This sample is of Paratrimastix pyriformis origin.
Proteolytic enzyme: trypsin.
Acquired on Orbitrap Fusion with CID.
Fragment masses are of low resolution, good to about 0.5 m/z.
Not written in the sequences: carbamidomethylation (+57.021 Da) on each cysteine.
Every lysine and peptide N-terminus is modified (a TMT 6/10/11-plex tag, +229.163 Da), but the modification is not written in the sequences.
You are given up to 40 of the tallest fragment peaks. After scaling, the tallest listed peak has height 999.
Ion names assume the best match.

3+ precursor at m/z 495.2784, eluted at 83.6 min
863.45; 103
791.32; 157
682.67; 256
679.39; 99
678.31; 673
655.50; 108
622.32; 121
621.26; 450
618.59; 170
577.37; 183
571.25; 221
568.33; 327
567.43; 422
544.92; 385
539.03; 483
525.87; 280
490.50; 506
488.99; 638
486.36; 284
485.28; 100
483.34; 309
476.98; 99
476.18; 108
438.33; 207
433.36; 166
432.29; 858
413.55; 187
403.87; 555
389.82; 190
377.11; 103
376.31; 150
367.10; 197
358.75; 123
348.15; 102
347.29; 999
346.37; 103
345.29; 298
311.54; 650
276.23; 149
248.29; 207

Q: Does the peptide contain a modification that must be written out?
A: The answer is no.

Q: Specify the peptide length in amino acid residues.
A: 12 residues.

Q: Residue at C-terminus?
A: Arginine (R).

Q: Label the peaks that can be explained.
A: 621.26 -> y(5), 678.31 -> y(6), 791.32 -> y(7), 438.33 -> b(2), 276.23 -> b(3)(2+), 347.29 -> b(5)(2+), 403.87 -> b(6)(2+), 863.45 -> b(7), 655.50 -> b(11)(2+), 311.54 -> b(4)(2+) or y(5)(2+), 679.39 -> y(6) iso1

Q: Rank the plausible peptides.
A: AHLAALGPFSDR (prob. 0.99)

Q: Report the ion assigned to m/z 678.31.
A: That's y(6) at m/z 678.31, in other words the last 6 residues (GPFSDR), charge 1+.

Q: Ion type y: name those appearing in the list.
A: y5, y6 and y7.

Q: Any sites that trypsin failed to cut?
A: Zero missed sites.

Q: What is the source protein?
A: Enolase superfamily member (PAPYR_2674, A0ABQ8UQX0), residues 238 to 249.